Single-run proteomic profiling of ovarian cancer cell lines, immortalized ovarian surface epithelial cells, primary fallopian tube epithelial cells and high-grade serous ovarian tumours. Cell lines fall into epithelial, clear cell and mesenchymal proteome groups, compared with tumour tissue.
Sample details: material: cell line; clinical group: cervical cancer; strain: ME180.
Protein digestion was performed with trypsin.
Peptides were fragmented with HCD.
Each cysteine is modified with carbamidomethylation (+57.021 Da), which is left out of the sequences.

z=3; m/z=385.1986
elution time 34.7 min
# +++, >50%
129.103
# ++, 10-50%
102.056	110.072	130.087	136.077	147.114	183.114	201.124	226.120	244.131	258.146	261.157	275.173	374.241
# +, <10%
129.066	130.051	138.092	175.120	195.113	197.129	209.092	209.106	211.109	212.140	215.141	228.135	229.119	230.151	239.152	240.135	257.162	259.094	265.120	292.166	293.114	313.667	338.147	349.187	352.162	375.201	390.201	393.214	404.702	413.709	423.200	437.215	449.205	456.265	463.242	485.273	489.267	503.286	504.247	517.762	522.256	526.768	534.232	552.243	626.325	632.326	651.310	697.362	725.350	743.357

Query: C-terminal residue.
That is lysine (K).

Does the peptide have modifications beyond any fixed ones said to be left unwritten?
No, none to report.

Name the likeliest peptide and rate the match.
TKYEEEINK
Reliability: 99%

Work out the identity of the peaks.
y1 147.11 | y2 261.16 | y3 374.24 | y4 503.29 | y5 632.33 | y8++ 526.77 | b2 230.15 | b3 393.21 | b4 522.26 | b5 651.31 | b8++ 504.25 | y1-H2O 129.10 | y1-NH3 130.09 | y2-NH3 244.13 | y4-H2O 485.27 | y6-H2O 743.36 | y8-H2O++ 517.76 | b2-H2O 212.14 | b3-H2O 375.20 | imm. E 102.06 | imm. Y 136.08

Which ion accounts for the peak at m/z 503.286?
Ion: y4. m/z: 503.286. Corresponds to the last 4 residues (EINK), charge 1+.

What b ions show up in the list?
b2, b3, b4, b5 and b8.

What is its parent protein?
Keratin, type II cytoskeletal 4 (KRT4, P19013), residues 225 to 233.